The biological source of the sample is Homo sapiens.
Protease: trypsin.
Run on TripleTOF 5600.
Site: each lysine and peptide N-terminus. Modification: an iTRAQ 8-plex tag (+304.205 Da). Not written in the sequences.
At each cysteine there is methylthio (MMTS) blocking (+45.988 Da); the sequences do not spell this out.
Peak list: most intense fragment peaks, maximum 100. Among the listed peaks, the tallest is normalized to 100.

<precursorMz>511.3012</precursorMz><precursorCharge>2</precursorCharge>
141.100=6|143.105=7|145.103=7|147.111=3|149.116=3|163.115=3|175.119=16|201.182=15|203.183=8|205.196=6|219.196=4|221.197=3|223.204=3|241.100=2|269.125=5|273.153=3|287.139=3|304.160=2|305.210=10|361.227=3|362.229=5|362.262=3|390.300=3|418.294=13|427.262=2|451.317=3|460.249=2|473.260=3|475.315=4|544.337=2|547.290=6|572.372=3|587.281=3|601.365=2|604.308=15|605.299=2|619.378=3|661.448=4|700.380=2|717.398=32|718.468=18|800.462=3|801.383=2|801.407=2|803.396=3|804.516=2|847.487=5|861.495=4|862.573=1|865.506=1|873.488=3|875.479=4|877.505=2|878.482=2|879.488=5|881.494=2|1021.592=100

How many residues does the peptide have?
The peptide has 7 residues.

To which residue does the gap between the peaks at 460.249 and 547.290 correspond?
The match is serine (S): gap 87.041, residue mass 87.032.

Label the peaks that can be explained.
175.119 (y1) | 287.139 (y2-NH3) | 304.160 (y2) | 305.210 (whole tag) | 390.300 (a1) | 418.294 (b1) | 460.249 (y4) | 475.315 (b2) | 544.337 (b3-H2O) | 547.290 (y5) | 587.281 (y6-NH3) | 601.365 (b4-H2O) | 604.308 (y6) | 619.378 (b4) | 847.487 (b6) | 1021.592 (p)

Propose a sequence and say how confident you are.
{"IGSGVER": "firm"}

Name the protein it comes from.
Heterogeneous nuclear ribonucleoprotein M (HNRNPM, P52272), residues 479 to 485.

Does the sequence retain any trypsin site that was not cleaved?
It has none.